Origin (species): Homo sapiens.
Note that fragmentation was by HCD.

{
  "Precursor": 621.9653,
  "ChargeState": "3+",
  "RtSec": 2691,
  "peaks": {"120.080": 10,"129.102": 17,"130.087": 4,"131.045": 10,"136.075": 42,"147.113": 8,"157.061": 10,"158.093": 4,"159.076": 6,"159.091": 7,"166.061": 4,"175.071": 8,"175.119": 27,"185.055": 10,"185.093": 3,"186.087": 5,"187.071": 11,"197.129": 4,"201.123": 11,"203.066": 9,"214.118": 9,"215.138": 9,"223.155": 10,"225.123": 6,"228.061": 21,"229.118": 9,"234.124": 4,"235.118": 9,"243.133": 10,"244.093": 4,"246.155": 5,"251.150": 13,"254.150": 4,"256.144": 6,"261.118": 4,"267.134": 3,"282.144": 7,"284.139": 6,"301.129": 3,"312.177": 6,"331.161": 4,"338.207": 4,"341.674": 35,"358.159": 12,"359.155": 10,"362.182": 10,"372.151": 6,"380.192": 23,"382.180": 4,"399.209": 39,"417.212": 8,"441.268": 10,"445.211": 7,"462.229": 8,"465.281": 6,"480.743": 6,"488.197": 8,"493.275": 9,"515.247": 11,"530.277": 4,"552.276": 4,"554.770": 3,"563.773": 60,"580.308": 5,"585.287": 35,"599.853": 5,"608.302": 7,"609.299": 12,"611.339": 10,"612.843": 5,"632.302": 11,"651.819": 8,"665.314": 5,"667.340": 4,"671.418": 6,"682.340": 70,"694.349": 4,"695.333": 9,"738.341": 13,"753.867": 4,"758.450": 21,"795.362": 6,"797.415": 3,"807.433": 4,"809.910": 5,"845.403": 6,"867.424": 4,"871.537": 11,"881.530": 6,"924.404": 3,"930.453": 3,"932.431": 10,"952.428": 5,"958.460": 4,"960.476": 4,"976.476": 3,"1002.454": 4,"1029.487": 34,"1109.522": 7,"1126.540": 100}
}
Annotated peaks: 131.05 -> b1; 136.08 -> Y immonium; 158.09 -> y1-NH3; 159.09 -> W immonium; 175.12 -> y1; 185.09 -> internal-PS; 201.12 -> internal-DL-CO; 215.14 -> internal-LE-CO; 223.16 -> internal-LH-CO; 225.12 -> internal-LE-H2O; 228.06 -> b2-H2O; 229.12 -> internal-DL; 235.12 -> internal-HP; 243.13 -> internal-LE; 251.15 -> internal-LH; 282.14 -> internal-PPS; 284.14 -> y4-H2O 2+; 312.18 -> y2; 331.16 -> a3; 341.67 -> y5 2+; 358.16 -> internal-DLE; 359.16 -> b3; 362.18 -> internal-ELH-H2O; 380.19 -> internal-ELH; 382.18 -> y3-NH3; 399.21 -> y3; 488.20 -> b4; 493.28 -> internal-LELH; 515.25 -> y8 2+; 554.77 -> y9-H2O 2+; 563.77 -> y9 2+; 585.29 -> y4; 632.30 -> y10 2+; 665.31 -> y5-NH3; 682.34 -> y5; 738.34 -> b6; 809.91 -> y13 2+; 845.40 -> y6; 867.42 -> y14 2+; 1029.49 -> y8; 1109.52 -> y9-NH3; 1126.54 -> y9
Peptide matches: {"[Carbamyl]-SDLELHPPSYPWSHR": "near certain, 99%"}
Modifications: carbamylation on the N-terminus | Chemical formula: C84H118N24O25 | Calculated mass: 1862.8700 Da | Matched intensity: 66% | Protein's organism: Homo sapiens | Order taken from the database: P8-S9